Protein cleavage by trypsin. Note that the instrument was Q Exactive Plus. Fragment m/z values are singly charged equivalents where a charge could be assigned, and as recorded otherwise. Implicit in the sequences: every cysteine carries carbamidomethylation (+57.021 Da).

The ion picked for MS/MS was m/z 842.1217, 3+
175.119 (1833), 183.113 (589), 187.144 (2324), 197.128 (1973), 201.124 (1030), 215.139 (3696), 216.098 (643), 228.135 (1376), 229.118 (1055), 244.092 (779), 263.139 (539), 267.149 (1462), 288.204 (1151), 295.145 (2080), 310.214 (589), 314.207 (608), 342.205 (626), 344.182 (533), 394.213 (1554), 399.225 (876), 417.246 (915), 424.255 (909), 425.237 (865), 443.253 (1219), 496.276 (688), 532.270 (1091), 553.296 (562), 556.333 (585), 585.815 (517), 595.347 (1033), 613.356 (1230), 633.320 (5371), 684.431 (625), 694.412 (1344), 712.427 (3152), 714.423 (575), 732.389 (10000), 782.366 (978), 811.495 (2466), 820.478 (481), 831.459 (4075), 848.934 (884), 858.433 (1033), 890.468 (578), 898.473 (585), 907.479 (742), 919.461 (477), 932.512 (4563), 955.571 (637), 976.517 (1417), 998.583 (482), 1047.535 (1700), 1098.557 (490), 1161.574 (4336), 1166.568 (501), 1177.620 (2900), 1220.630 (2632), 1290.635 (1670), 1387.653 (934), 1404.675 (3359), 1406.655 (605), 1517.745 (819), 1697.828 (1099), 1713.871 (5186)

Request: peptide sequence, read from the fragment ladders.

The uncharged mass of the precursor at m/z 842.1217 (3+) is 2523.343 Da.

y series, read from the C-terminus, beginning at water plus a proton (19.018):
y1 175.119: +156.101 = R
y2 288.204: +113.085 = L/I
y3 417.246: +129.042 = E
y4 532.270: +115.024 = D
y5 633.320: +101.050 = T
y6 732.389: +99.069 = V
y7 831.459: +99.070 = V
y8 932.512: +101.053 = T
y9 1047.535: +115.023 = D
y10 1161.574: +114.039 = N
y11 1290.635: +129.061 = E
y12 1404.675: +114.040 = N
y13 1517.745: +113.070 = L/I
y15 1713.871: +196.126 = tentatively P + V, order unknown
Subtract the last y ion from the whole peptide (MH+): 810.48 = a gap, not read here

Beginning at a proton (1.007), read the b ions from the N-terminus:
b2 215.139: +214.132 = tentatively L/I + T, order unknown
b3 314.207: +99.068 = V
b4 443.253: +129.046 = E
b5 556.333: +113.080 = L/I
b6 613.356: +57.023 = G
b7 712.427: +99.071 = V
b8 811.495: +99.068 = V

Result: [214.132 Da]VELGVV[196.126 Da]LNENDTVVTDELR, incomplete where a mass is shown. Each L may be isoleucine.

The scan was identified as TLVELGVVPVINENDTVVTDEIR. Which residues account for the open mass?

The gap of 214.132 is TL, calculated 214.132.
The gap of 196.126 is PV, calculated 196.121.
Peptide mass: 2523.343 Da (calculated).

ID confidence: firm, 99%
Marked peaks: y1 175.12, y2 288.20, y3 417.25, y4 532.27, y5 633.32, y6 732.39, y7 831.46, y8 932.51, y9 1047.54, y10 1161.57, y11 1290.64, y12 1404.68, y13 1517.75, y15 1713.87, b2 215.14, b3 314.21, b4 443.25, b5 556.33, b6 613.36, b7 712.43, b8 811.50, y12-NH3 1387.65, y15-NH3++ 848.93, b2-H2O 197.13, b4-H2O 425.24, b6-H2O 595.35, b7-H2O 694.41, a2 187.14, a7 684.43, int TV-H2O 183.11, int TV 201.12, int NE-CO 216.10, int IN 228.14, int VE 229.12, int NE 244.09, int PVI 310.21, int LVE 342.21, int VELG 399.23, int PVIN 424.26, int PVINE 553.30